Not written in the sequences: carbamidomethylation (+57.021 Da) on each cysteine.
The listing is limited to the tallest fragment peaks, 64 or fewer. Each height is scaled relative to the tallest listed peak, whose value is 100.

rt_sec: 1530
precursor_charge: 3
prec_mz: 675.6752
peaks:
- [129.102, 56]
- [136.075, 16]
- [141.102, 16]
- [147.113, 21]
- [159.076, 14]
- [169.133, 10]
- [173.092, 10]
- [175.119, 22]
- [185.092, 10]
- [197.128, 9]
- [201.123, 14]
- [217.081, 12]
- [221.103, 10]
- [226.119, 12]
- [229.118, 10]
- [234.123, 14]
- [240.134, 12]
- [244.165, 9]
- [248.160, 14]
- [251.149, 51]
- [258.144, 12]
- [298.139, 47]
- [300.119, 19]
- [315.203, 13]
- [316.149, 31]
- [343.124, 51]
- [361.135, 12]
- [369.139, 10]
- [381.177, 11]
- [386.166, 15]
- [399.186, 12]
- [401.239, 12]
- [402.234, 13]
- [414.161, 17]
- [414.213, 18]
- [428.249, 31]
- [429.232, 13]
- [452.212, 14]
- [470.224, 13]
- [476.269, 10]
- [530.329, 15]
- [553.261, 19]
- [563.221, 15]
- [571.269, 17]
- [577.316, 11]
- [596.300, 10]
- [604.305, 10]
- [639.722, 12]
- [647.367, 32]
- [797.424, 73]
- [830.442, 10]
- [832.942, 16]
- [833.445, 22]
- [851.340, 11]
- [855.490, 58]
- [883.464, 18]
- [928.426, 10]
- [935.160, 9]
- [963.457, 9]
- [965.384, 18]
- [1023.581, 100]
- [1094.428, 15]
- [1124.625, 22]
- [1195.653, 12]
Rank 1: (carb)-SETAPAETATPAPVEKSPAK - 99%
Formula: C86H141N23O33; Calculated monoisotopic mass: 2024.0062 Da; Precursor error: -1.2 ppm; Explained intensity: 53%; Observed mass: 2024.004 Da; Residues the ladder does not order: S1-E2, P5-T8, P11-A12, P13-E15, P18-A19
What each peak is:
1023.581,y10
797.424,y16++
855.490,y8
129.102,y1-H2O
343.124,b3-H2O
298.139,internal-PAE
428.249,y8++
833.445,y17++ M+1
1124.625,y11
147.113,y1
883.464,y18++
414.161,b4-H2O
571.269,internal-PAETAT
832.942,y17++
530.329,y5
201.123,y2-NH3
402.234,y4
470.224,internal-PAETA
315.203,y3
399.186,internal-ETAP
1195.653,y12
240.134,internal-APA
361.135,b3

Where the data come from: The analysed material came from Homo sapiens. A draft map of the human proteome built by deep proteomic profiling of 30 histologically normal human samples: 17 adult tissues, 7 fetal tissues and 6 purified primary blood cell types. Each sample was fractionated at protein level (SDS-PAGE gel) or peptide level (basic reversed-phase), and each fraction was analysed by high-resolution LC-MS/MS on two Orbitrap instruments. Enzyme used for proteolysis: trypsin. Ion dissociation was performed by HCD.